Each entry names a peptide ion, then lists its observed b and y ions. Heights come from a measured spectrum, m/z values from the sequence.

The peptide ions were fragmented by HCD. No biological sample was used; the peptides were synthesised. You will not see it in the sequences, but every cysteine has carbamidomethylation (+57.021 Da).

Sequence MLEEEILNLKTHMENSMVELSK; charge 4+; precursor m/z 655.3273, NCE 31
* 1167.538  13 = y10
* 1123.064  17 = y19++
* 1085.555  15 = b9
* 1058.542  25 = y18++
* 1036.498  18 = y9
* 994.021  30 = y17++
* 937.479  91 = y16++
* 907.455  26 = y8
* 880.937  65 = y15++
* 829.754  62 = y21+++
* 823.916  29 = y14++
* 793.412  22 = y7
* 792.059  89 = y20+++
* 767.374  38 = y13++
* 749.045  54 = y19+++
* 706.380  32 = y6
* 706.031  14 = y18+++
* 703.326  11 = y12++
* 663.017  19 = y17+++
* 625.322  40 = y16+++
* 575.340  26 = y5
* 476.271  13 = y4
* 374.174  14 = b3
* 347.229  15 = y3
* 245.132  100 = b2
* 234.145  30 = y2
* 147.113  29 = y1

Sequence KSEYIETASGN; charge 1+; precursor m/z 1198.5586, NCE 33
* 1066.505  14 = b10
* 1009.484  26 = b9
* 922.452  56 = b8
* 851.415  35 = b7
* 750.367  62 = b6
* 691.326  10 = y7
* 621.324  100 = b5
* 578.242  9 = y6
* 508.240  44 = b4
* 449.199  15 = y5
* 348.151  10 = y4
* 345.177  25 = b3
* 277.114  14 = y3
* 216.134  16 = b2
* 133.061  4 = y1

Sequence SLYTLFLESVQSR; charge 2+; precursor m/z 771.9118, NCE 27
* 1342.700  7 = y11
* 1179.637  26 = y10
* 1078.589  29 = y9
* 965.505  100 = y8
* 818.437  43 = y7
* 705.353  43 = y6
* 576.310  38 = y5
* 489.278  19 = y4
* 465.234  18 = b4
* 390.210  21 = y3
* 364.187  14 = b3
* 262.151  10 = y2
* 201.123  25 = b2
* 175.119  6 = y1

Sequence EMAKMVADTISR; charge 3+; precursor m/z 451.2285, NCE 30
* 892.456  24 = y8
* 761.415  16 = y7
* 662.347  62 = y6
* 591.310  100 = y5
* 546.298  5 = y10++
* 510.779  3 = y9++
* 476.283  93 = y4
* 375.235  75 = y3
* 262.151  80 = y2
* 238.645  4 = y4++
* 175.119  36 = y1

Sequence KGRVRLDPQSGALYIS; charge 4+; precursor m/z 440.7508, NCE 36
* 825.505  15 = b7
* 771.431  19 = b14++
* 689.899  90 = b13++
* 633.357  100 = b12++
* 597.839  21 = b11++
* 569.328  2 = b10++
* 552.318  1 = b15+++
* 525.812  4 = b9++
* 461.783  3 = b8++
* 460.269  1 = b13+++
* 441.293  1 = b4
* 422.574  2 = b12+++
* 413.256  42 = b7++
* 398.895  3 = b11+++
* 382.197  1 = y3
* 379.888  1 = b10+++
* 350.877  1 = b9+++
* 342.225  1 = b3
* 308.191  1 = b8+++
* 299.201  1 = b5++
* 275.840  1 = b7+++
* 219.134  10 = y2
* 186.124  1 = b2
* 106.050  60 = y1

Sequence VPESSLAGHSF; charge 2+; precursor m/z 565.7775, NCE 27
* 1031.479  9 = y10
* 934.427  15 = y9
* 878.437  2 = b9
* 805.384  16 = y8
* 741.378  2 = b8
* 718.352  5 = y7
* 684.356  1 = b7
* 631.320  4 = y6
* 613.319  1 = b6
* 518.236  7 = y5
* 516.243  100 = y10++
* 500.235  2 = b5
* 483.238  8 = b10++
* 467.717  1 = y9++
* 447.199  5 = y4
* 439.722  6 = b9++
* 413.203  2 = b4
* 390.177  6 = y3
* 326.171  4 = b3
* 253.118  5 = y2
* 197.128  7 = b2
* 166.086  3 = y1

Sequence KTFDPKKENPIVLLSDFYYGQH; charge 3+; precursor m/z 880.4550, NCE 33
* 1341.647  12 = y11
* 1298.710  3 = b11
* 1242.579  19 = y10
* 1185.626  1 = b10
* 1129.495  22 = y9
* 1088.573  13 = b9
* 1074.560  3 = y18++
* 1068.572  1 = b18++
* 1016.411  39 = y8
* 987.041  2 = b17++
* 974.531  3 = b8
* 929.379  14 = y7
* 913.507  5 = b16++
* 855.993  2 = b15++
* 845.488  3 = b7
* 814.352  22 = y6
* 812.477  12 = b14++
* 755.935  31 = b13++
* 717.393  6 = b6
* 699.393  45 = b12++
* 667.283  24 = y5
* 649.859  53 = b11++
* 593.317  30 = b10++
* 544.790  18 = b9++
* 504.220  58 = y4
* 492.245  83 = b4
* 487.769  1 = b8++
* 377.218  5 = b3
* 341.157  64 = y3
* 284.135  10 = y2
* 230.150  13 = b2
* 156.077  100 = y1